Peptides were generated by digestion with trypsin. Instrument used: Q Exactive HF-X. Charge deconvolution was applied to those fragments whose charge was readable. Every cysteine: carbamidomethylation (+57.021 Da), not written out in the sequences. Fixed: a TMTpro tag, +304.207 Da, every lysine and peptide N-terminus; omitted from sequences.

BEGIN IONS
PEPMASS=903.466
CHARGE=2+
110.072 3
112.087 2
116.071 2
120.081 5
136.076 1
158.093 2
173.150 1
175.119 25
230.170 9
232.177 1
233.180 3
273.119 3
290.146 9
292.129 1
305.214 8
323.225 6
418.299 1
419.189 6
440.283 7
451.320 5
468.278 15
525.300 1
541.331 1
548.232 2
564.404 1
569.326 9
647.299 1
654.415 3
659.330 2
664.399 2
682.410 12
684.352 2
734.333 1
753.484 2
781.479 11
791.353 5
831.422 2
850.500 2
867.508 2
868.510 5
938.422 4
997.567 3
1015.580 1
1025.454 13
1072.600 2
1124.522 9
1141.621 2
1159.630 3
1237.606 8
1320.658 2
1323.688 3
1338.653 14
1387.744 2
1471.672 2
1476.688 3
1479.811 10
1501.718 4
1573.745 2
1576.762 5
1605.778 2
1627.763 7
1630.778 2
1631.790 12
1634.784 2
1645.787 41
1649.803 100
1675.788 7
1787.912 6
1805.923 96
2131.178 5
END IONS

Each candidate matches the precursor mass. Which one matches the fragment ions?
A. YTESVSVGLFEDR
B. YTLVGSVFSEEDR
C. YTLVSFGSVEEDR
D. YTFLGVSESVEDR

C

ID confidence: 0.99
Fragment annotation:
- imm(R-17), 112.087
- imm(F), 120.081
- imm(Y), 136.076
- y1-17, 158.093
- y1, 175.119
- y2-17, 273.119
- y2, 290.146
- int(SFG), 292.129
- whole tag, 305.214
- y3, 419.189
- a1, 440.283
- b1, 468.278
- a2, 541.331
- y4, 548.232
- b2, 569.326
- y5, 647.299
- a3, 654.415
- b3-18, 664.399
- b3, 682.410
- y6, 734.333
- a4, 753.484
- b4, 781.479
- y7, 791.353
- b5-18, 850.500
- b5, 868.510
- y8, 938.422
- b6-18, 997.567
- b6, 1015.580
- y9, 1025.454
- b7, 1072.600
- y10, 1124.522
- b8-18, 1141.621
- b8, 1159.630
- y11, 1237.606
- y12, 1338.653
- b10, 1387.744
- prec, 1805.923